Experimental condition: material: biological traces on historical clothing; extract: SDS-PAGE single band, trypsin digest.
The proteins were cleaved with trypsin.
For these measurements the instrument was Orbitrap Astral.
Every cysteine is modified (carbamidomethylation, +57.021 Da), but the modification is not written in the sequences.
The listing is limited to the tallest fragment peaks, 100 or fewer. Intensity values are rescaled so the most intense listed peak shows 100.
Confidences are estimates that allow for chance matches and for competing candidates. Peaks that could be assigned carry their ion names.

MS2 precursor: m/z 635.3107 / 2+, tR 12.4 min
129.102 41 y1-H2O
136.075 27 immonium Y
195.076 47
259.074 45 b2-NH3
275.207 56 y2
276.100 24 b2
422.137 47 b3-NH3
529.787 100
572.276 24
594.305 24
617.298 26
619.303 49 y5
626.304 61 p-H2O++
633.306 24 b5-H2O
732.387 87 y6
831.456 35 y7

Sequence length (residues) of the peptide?
It has 10 residues.

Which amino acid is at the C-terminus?
K, that is, lysine.

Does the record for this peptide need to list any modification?
Yes. Present: oxidation on M2.

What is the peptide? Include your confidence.
1. QM[+15.9949]YVIDNDKK (secure, 99%)

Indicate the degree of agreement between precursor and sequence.
The computed m/z is 635.3108; the error is therefore -0.2 ppm.

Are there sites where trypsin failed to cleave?
1 missed: after K9.

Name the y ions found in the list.
y2, y5, y6 and y7.

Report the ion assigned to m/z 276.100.
m/z 276.100, ion b2, the first 2 residues (QM), charge 1+.